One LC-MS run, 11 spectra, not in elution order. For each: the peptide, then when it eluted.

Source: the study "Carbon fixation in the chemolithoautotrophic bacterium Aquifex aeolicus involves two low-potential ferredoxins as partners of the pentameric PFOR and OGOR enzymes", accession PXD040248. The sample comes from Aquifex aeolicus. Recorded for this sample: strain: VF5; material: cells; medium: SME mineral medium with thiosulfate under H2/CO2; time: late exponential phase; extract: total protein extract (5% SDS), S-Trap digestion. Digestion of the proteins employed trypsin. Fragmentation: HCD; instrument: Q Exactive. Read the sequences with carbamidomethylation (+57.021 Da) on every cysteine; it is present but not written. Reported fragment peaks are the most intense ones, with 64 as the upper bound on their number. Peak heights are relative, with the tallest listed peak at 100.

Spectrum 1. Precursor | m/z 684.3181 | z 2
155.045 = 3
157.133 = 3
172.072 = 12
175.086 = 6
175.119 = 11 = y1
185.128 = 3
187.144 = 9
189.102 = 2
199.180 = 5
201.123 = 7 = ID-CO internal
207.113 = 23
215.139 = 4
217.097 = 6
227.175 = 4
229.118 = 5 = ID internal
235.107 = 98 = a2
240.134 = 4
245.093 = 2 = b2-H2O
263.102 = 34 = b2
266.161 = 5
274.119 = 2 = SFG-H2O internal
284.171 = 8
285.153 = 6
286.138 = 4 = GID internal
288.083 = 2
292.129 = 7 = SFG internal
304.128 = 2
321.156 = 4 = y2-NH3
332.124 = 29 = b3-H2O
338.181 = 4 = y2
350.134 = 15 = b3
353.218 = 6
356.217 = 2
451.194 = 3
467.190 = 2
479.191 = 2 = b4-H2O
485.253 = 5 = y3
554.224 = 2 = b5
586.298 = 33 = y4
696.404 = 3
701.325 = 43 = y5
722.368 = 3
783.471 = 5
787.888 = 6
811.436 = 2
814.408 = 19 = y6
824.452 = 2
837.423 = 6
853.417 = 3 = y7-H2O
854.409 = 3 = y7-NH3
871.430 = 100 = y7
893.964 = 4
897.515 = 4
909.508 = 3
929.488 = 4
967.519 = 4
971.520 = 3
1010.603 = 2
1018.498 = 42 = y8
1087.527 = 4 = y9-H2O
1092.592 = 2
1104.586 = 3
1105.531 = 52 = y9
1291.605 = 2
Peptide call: DFSFGIDTFYR
Match confidence: 0.99
Eluted at 138.7 min

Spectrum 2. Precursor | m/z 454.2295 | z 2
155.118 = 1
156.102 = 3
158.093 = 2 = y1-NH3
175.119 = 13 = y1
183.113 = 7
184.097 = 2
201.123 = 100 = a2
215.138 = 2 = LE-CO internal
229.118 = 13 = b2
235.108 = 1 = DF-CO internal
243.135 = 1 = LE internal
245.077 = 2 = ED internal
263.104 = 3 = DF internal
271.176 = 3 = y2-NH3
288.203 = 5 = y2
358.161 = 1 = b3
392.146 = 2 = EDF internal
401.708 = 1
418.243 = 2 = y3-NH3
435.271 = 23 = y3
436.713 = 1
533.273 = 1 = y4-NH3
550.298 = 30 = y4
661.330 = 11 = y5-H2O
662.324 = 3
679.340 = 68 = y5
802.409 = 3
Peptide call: DLEDFLR
Match confidence: 0.99
Eluted at 125.8 min

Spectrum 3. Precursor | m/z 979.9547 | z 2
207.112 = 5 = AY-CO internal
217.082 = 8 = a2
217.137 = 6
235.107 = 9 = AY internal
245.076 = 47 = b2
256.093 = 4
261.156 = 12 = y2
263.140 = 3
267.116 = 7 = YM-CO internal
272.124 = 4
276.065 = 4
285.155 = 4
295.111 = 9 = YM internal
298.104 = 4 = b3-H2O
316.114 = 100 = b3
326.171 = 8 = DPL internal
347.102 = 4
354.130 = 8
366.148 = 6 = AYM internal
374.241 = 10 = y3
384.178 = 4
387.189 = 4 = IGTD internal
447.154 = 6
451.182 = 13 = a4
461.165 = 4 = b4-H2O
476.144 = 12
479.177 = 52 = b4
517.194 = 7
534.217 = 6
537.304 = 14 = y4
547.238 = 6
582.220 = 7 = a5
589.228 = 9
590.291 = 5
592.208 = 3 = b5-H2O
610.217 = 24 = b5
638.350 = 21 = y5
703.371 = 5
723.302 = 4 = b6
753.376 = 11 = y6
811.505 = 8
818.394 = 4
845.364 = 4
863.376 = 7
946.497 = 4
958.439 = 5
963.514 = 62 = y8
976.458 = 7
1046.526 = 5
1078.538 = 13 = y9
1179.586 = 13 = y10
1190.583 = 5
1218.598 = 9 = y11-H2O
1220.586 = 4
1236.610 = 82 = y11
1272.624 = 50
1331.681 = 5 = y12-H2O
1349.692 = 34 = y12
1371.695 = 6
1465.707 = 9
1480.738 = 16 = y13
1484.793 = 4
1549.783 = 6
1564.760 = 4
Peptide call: DEAYMIGTDPLDTYLNK
Match confidence: 0.99
Eluted at 136.5 min

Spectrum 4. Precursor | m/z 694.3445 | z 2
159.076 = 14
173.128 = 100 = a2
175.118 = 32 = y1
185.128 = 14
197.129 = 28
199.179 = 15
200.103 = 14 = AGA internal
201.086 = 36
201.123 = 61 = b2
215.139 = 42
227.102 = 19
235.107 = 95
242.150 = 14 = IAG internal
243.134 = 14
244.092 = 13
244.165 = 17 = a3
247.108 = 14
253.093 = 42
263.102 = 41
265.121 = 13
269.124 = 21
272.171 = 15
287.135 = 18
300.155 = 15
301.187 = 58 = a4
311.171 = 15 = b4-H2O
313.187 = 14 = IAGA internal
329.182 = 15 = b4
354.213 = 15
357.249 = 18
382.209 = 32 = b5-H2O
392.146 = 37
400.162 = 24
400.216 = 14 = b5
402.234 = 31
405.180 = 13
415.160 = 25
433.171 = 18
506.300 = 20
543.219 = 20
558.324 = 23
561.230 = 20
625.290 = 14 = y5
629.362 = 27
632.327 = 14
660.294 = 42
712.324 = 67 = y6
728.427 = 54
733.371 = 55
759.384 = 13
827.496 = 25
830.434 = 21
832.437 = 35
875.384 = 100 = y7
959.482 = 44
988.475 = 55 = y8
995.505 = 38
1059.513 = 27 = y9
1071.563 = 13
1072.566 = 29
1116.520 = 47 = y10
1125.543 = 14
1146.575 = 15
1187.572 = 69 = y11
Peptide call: SIAGALYSTAYDR
Match confidence: 0.99
Eluted at 104.6 min

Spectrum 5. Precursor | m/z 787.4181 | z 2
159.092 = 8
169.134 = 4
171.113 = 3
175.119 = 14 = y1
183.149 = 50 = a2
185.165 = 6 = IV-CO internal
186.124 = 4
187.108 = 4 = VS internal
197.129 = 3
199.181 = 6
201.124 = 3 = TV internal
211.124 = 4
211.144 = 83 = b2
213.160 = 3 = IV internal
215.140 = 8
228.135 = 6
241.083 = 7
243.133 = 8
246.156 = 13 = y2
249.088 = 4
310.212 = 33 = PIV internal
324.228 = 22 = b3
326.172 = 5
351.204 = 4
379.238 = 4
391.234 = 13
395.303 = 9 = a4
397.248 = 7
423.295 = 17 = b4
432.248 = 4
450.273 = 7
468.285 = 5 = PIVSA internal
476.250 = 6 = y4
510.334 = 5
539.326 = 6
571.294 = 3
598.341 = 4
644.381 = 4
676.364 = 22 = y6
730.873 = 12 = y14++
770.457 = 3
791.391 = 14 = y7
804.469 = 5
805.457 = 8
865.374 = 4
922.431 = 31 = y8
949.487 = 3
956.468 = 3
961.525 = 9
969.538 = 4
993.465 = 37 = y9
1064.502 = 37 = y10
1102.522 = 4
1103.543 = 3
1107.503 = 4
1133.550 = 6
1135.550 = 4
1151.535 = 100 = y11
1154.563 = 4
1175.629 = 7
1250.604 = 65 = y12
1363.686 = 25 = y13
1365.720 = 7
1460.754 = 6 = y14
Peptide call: IPIVSAAMDTVTEAR
Match confidence: 0.99
Eluted at 130.9 min

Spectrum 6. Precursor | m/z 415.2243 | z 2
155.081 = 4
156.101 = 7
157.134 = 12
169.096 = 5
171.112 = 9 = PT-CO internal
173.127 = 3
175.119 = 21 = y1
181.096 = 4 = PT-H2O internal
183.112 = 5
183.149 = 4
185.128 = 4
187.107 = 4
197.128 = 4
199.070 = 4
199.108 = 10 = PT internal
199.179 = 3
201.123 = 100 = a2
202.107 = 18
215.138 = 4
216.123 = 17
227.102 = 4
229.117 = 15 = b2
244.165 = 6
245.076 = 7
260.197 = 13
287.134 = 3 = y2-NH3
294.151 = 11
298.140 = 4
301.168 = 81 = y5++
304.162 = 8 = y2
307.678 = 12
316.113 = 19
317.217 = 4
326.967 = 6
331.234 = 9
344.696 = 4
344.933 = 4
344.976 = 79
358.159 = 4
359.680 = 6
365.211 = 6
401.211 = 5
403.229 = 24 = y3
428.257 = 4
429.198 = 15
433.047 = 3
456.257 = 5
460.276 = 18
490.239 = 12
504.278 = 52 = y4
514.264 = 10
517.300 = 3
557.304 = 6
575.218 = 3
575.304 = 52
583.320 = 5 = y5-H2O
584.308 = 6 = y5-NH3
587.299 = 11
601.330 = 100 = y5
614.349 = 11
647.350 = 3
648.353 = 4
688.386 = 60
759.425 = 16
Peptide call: DIPTVER
Match confidence: 0.99
Eluted at 51.1 min

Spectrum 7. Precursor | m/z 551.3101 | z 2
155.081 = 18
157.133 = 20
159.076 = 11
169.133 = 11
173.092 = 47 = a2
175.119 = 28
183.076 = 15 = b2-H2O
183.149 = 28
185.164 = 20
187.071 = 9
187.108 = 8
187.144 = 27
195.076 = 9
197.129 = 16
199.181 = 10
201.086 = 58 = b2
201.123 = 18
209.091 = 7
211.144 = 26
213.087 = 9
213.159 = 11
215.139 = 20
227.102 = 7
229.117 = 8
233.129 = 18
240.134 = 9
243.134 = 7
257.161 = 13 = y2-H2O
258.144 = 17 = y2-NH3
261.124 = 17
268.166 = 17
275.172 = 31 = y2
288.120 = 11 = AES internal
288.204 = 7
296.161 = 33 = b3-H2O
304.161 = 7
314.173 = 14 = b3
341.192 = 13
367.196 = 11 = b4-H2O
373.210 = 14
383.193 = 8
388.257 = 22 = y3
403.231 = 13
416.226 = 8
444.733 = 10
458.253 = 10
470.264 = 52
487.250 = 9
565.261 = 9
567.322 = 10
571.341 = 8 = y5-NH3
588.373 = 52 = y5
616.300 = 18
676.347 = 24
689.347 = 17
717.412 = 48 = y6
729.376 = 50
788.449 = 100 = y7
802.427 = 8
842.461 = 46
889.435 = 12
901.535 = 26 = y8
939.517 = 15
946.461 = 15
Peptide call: EAIAESIIQK
Match confidence: 0.99
Eluted at 77.6 min

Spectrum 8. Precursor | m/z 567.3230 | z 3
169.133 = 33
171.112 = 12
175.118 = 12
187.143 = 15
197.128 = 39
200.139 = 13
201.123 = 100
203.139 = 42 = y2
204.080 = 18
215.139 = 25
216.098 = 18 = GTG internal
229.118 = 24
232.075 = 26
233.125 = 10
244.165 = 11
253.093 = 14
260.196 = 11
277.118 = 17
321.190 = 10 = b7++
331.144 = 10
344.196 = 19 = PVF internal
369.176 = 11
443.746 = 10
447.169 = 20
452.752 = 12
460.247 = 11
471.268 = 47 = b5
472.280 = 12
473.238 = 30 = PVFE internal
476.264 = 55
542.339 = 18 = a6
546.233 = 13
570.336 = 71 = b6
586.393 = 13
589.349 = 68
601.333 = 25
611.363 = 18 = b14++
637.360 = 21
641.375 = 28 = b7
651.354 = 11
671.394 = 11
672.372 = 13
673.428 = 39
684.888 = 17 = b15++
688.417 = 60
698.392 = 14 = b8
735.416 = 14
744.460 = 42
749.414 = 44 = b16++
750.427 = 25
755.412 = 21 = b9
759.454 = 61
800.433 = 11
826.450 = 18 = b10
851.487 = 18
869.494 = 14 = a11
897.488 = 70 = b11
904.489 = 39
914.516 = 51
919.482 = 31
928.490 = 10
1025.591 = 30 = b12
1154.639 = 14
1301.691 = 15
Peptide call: RGTGVVAGGAAKPVFELA
Match confidence: 0.99
Eluted at 98.0 min

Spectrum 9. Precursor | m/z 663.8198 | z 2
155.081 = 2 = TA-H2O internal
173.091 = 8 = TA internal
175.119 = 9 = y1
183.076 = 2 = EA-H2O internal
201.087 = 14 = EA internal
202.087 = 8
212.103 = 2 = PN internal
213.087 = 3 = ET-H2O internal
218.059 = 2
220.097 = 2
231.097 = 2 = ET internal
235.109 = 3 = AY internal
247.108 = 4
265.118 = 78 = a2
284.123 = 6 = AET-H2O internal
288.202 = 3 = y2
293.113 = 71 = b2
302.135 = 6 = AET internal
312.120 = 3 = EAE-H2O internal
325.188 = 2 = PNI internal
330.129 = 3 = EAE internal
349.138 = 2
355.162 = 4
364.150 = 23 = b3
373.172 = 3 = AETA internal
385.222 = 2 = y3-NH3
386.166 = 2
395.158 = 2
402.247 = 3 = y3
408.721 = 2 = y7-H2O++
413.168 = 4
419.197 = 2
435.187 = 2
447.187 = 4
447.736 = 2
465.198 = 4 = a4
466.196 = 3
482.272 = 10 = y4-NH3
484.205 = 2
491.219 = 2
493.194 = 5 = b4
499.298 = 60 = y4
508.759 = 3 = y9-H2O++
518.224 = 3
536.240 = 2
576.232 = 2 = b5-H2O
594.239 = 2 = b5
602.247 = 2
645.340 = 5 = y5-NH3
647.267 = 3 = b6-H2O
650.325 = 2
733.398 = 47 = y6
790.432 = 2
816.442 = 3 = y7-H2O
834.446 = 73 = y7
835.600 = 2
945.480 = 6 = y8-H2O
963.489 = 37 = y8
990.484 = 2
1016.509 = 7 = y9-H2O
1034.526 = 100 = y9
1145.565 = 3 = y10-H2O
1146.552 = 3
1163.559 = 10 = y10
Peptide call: YEAETAYPNIR
Match confidence: 0.99
Eluted at 73.5 min

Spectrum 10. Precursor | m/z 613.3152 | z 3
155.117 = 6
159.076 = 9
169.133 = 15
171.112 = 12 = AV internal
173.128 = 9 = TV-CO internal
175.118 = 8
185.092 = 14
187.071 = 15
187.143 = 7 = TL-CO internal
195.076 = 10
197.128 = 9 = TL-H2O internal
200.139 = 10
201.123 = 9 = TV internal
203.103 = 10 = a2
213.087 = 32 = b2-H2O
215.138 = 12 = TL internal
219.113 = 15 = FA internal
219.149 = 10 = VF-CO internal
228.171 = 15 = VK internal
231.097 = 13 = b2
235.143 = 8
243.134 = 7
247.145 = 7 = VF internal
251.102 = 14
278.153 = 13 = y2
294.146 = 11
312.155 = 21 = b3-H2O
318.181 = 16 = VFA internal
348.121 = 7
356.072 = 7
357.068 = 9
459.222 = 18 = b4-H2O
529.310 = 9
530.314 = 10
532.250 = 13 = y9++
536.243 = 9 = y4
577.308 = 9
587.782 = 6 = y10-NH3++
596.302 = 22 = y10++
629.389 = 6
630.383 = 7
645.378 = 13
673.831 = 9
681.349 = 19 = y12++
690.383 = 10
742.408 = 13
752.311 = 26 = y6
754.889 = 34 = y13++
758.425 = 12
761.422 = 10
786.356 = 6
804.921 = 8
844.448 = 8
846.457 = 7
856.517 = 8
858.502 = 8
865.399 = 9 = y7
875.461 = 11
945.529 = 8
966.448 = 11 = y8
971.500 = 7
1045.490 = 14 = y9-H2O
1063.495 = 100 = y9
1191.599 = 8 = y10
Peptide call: ETVFAVKPTLSEEEMK
Match confidence: 0.99
Eluted at 99.7 min

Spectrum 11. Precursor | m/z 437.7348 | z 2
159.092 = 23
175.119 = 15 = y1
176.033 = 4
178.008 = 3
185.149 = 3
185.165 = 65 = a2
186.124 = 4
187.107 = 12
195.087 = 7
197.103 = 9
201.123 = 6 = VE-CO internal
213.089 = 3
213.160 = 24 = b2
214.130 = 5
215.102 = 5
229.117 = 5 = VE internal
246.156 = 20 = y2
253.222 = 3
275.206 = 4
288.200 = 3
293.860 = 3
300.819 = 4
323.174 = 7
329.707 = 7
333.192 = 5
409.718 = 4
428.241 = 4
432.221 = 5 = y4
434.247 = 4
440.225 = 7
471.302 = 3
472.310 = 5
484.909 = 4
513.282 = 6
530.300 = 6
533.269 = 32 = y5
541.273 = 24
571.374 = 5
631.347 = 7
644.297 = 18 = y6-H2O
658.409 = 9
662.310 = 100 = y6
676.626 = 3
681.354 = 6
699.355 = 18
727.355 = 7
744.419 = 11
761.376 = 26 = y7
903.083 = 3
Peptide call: IVETGEAR
Match confidence: 0.99
Eluted at 18.4 min